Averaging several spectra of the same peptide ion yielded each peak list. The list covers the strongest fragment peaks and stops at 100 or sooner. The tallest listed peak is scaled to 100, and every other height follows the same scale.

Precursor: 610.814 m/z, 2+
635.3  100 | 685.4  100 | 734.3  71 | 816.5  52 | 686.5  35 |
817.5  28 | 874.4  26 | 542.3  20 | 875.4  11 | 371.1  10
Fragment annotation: b6 (635.3), y7 (685.4), y7 iso1 (686.5), b7 (734.3), y8 (816.5), y8 iso1 (817.5), b9-H2O (874.4)
Sequence: Q(-17.03)GVHMVVGTPGR
ID confidence: 0.90
Alternatives: none close
Modified residues: cyclisation to pyroglutamate on Q1; Molecular formula: C52H85N17O15S; Calculated monoisotopic mass: 1219.6132 Da; Backbone bonds with an ion: 4 of 11

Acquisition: The sample comes from Plasmodium falciparum. Precursors were fragmented using CID. Expect fragment mass errors of up to 0.5 m/z.